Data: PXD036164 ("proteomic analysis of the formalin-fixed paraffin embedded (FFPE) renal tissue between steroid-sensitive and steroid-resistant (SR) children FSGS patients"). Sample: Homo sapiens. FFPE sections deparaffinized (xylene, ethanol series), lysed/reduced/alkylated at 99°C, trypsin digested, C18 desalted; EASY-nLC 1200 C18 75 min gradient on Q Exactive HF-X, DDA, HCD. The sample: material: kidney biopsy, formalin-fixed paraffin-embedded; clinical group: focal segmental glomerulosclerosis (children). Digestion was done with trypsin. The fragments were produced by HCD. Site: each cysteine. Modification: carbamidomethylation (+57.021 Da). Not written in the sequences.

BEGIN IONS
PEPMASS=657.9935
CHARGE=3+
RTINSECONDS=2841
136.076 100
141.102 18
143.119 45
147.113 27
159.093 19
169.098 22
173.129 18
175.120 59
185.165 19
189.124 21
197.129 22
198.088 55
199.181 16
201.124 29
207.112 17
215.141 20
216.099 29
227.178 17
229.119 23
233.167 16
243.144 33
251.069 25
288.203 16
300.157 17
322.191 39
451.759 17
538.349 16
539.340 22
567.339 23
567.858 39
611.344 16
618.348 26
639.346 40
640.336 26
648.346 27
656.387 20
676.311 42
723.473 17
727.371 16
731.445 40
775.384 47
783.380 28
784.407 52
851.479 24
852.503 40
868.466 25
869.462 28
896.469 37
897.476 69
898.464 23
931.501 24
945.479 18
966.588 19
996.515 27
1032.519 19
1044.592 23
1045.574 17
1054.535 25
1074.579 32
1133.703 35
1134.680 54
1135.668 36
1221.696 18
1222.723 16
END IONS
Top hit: YAQLDVSYSGLVNDNWK
Posterior probability: 90%
Modifications: none | Elemental formula: C89H130N22O29 | Calculated monoisotopic mass: 1970.9374 Da | Explained intensity: 16% | Cleavages seen: 5 of 16 | Protein's organism: Homo sapiens | Measured neutral mass: 1970.959 Da
Ions assigned: immonium Y (136.08), y(1) (147.11), immonium W (159.09), a(2) (207.11), y(5) (676.31), y(6) (775.38), y(8) (945.48), y(9) (1032.52)